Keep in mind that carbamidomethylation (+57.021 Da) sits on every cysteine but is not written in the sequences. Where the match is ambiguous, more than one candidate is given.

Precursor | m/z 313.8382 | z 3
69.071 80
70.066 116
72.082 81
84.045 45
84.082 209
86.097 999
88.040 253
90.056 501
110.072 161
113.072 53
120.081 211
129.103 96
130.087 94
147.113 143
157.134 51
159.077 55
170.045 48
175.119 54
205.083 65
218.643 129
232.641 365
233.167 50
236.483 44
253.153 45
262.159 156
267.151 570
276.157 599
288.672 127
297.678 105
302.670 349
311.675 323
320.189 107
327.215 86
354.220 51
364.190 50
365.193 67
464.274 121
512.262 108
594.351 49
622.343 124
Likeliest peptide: RGIHSAIDA
ID confidence: very strong, 99%
Monoisotopic mass: 938.4934 Da; Share of listed intensity explained: 67%; Bond coverage: 6 of 8; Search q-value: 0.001; Source protein: Adenylate kinase 2, mitochondrial (AK2, P54819); Protein positions: 204-212; Species: Homo sapiens; Order not shown by the fragments: R1-I3
Assigned peaks:
- 90.056: y1
- 205.083: y2
- 327.215: b3
- 464.274: b4
- 232.641: b4^2+
- 276.157: b5^2+
- 622.343: b6
- 311.675: b6^2+
- 267.151: b5-18^2+
- 302.670: b6-18^2+
- 594.351: a6
- 159.077: internal SA
- 86.097: Imm-L/I
- 88.040: Imm-D
- 110.072: Imm-H

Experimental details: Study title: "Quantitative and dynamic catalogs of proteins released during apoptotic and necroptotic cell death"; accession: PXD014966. Organism: Homo sapiens. Conditions of this sample: time: 7 h; method: label-free. The peptides come from proteins digested with trypsin. Fragmentation used: HCD.